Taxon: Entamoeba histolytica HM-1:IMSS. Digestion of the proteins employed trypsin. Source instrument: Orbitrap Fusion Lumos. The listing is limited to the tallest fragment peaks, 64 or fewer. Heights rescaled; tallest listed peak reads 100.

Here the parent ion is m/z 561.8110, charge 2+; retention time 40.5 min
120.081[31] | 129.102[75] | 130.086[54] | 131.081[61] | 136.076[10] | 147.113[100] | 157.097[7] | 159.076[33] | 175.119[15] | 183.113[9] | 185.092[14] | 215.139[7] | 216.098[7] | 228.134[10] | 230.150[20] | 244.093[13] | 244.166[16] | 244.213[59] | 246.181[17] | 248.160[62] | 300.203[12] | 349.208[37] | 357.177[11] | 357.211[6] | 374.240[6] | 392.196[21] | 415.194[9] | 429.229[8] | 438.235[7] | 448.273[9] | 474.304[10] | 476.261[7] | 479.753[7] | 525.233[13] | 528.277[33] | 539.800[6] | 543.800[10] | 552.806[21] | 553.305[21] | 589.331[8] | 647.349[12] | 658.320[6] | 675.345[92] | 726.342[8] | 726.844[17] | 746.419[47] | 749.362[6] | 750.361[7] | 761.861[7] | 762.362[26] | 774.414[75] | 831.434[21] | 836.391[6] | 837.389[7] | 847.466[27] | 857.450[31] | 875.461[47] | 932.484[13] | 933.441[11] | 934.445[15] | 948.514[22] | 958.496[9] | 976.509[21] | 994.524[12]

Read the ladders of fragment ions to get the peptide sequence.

Neutral mass 1121.607 Da (precursor m/z 561.8110, 2+).

Start at 19.018 (water plus a proton) and follow the y series from the C-terminus:
y1 147.113: +128.095 = K
y2 248.160: +101.047 = T
y3 349.208: +101.048 = T
y4 448.273: +99.065 = V
Going from the last y ion to the whole peptide (MH+): 674.34 = a gap (residues unknown)

We read the b series from the N-terminus, starting from a proton (1.007):
b 415.194: +414.187 = a gap (residues unknown)
b 528.277: +113.083 = L/I
b 675.345: +147.068 = F
b 774.414: +99.069 = V
b 875.461: +101.047 = T
b 976.509: +101.048 = T
MH+ - H2O - last b ion: 128.10 = K

Partial sequence: (414.187 Da)LFVTTK. Any L could be I.

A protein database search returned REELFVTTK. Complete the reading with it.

- REE: calculated 414.186, observed 414.187
Total: 1121.608 Da calculated, 1121.607 Da from the precursor.

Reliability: 0.99
Marked peaks: y1 (147.113), b5 (675.345), b6 (774.414), y1-H2O (129.102), y2 (248.160), y1-NH3 (130.086), a6 (746.419), b7 (875.461), y3 (349.208), b4 (528.277), b7-H2O (857.450), imm. F (120.081), a7 (847.466), a8 (948.514), b8 (976.509), precursor-H2O^2+i (553.305), precursor-H2O^2 (552.806), y2-H2O (230.150), a5 (647.349), b3 (415.194), y4 (448.273), b8-H2O (958.496), b7-H2O^2 (429.229), b7^2 (438.235), b8-H2O^2 (479.753), b5-NH3 (658.320)